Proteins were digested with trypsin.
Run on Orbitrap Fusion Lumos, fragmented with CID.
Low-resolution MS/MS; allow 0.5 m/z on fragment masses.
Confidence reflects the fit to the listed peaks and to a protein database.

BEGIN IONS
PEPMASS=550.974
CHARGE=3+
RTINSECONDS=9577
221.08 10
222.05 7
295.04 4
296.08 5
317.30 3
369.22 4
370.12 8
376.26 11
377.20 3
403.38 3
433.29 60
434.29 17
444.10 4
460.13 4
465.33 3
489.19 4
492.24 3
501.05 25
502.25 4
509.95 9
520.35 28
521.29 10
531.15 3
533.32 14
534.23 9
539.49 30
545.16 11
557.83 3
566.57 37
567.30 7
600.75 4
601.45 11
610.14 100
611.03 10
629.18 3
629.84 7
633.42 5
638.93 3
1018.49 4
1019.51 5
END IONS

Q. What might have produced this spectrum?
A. QSMWSLLTALSGK[TMT6plex]
Conf.: almost certain
Other candidates: none

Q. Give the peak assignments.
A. 317.30 (y4^2+) | 376.26 (y1) | 377.20 (y1 isotope) | 403.38 (y6^2+) | 433.29 (y2) | 434.29 (y2 isotope) | 465.33 (b8-H2O^2+) | 501.05 (b9-H2O^2+) | 509.95 (b9^2+) | 520.35 (y3) | 521.29 (y3 isotope) | 533.32 (b4) | 545.16 (precursor-H2O^3+) | 566.57 (b10^2+) | 610.14 (b11^2+) | 633.42 (y4) | 1018.49 (b9)

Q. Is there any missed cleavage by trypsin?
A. No.